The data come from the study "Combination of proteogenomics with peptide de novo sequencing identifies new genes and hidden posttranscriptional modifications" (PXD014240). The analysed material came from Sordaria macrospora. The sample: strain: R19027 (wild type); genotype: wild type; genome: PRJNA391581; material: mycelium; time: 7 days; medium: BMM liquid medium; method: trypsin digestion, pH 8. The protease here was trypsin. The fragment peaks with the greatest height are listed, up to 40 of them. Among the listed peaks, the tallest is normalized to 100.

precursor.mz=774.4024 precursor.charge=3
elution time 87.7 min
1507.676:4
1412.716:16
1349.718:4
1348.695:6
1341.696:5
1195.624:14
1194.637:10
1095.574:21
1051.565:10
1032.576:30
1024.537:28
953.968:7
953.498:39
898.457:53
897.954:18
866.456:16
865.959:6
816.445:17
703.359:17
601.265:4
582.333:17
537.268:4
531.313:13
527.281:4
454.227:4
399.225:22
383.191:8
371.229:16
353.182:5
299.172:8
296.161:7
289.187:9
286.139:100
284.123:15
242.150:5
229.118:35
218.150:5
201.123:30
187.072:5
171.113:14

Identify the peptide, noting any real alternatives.
DLGLQPGEVAM[+15.9949]VAAHLGDLEAAK
Confidence: 99%

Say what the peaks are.
y2	218.150
y3	289.187
y5	531.313
y7	703.359
y8	816.445
y9	953.498
y10	1024.537
y11	1095.574
y12	1194.637
y13	1341.696
y14	1412.716
y18++	897.954
b2	229.118
b3	286.139
b4	399.225
b5	527.281
y18-CH4SO++	865.959
a2	201.123
a4	371.229
LG internal	171.113
GE internal	187.072
LQ internal	242.150
PGE internal	284.123
GLQ internal	299.172
PGEV internal	383.191
PGEVA internal	454.227
PGEVAM[+15.9949] internal	601.265

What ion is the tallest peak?
m/z 286.139 corresponds to b3, i.e. the first 3 residues (DLG), charge 1+.

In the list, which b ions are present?
b2, b3, b4 and b5.

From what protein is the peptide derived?
Haloacid dehalogenase (SMACR_03106, A0A8S8ZY02), residues 211 to 233.

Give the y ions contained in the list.
y2, y3, y5, y7, y8, y9, y10, y11, y12, y13, y14 and y18.